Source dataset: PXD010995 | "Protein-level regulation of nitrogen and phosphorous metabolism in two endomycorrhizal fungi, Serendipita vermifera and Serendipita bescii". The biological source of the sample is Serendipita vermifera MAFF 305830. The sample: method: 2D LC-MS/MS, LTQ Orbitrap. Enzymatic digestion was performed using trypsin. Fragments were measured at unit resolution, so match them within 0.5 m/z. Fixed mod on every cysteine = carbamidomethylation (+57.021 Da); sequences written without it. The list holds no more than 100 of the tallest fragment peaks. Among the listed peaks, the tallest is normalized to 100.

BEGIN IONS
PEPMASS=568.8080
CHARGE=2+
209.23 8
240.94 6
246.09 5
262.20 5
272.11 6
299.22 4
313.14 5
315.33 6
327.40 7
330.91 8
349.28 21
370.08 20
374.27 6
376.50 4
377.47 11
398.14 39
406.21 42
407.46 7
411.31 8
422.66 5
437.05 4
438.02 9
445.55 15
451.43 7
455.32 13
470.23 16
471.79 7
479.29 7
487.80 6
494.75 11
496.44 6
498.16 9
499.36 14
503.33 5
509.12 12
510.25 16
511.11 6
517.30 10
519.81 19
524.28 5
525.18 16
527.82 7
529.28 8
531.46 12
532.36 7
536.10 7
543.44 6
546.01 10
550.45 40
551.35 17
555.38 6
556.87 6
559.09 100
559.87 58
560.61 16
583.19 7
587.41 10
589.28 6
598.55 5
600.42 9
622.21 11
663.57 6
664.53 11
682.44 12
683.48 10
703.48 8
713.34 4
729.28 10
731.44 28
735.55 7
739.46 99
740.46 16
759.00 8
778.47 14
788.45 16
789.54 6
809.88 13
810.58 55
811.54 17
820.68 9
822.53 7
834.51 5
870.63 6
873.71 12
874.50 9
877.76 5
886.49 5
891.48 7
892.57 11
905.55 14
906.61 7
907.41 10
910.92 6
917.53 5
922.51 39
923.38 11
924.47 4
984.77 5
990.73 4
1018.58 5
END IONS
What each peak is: 262.20 -> y2, 349.28 -> y3, 406.21 -> y4, 682.44 -> y6, 739.46 -> y7, 810.58 -> y8, 327.40 -> b4, 398.14 -> b5, 455.32 -> b6, 731.44 -> b8, 788.45 -> b9, 905.55 -> y9-18, 600.42 -> b7-18, 713.34 -> b8-18, 299.22 -> a4, 740.46 -> y7 iso1, 789.54 -> b9 iso1, 811.54 -> y8 iso1
Likeliest peptide: AAALAGYLGSSR (confident)
Modifications: none | Error: +2.5 ppm | Intensity explained: 31% | Bond coverage: 6 of 11 | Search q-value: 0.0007 | Organism: Serendipita vermifera | Measured neutral mass: 1135.601 Da